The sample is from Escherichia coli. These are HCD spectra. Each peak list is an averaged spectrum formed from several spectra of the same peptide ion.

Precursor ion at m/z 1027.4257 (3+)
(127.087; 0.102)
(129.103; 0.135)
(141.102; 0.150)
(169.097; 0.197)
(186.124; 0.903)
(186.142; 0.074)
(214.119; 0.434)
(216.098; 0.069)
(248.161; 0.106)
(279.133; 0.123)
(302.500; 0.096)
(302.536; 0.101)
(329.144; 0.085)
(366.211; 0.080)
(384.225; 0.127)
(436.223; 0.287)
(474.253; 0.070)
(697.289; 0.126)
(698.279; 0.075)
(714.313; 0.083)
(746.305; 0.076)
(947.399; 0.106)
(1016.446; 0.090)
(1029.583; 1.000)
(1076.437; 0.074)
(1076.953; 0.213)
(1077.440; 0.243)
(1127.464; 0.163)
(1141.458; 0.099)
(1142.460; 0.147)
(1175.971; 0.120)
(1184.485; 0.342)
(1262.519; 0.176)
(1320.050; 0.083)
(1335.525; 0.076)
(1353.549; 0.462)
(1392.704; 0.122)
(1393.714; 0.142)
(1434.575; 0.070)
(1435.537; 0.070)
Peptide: NVDNNGVN(+0.98)TGSDGTMLHPDGSSMNNDGMTK
Certainty: 30%
Other contenders: NVDNN(+0.98)GVNTGSDGTMLHPDGSSMNNDGMTK (confidence 30%); NVDNNGVNTGSDGTMLHPDGSSMN(+0.98)NDGMTK (confidence 15%); NVDNNGVNTGSDGTMLHPDGSSMNN(+0.98)DGMTK (confidence 10%); something else (confidence 15%)
Localization is not certain.
Fragment matches under the best match:
129.103 y1-H2O
186.124 a2
214.119 b2
248.161 y2
329.144 b3
436.223 y4
1076.437 y21++
1076.953 b22-H2O++
1077.440 b22-NH3++
1141.458 y11
1142.460 b23-H2O++
1175.971 y23-NH3++
1184.485 y23++
1262.519 y25++
1335.525 y13-H2O
1353.549 y13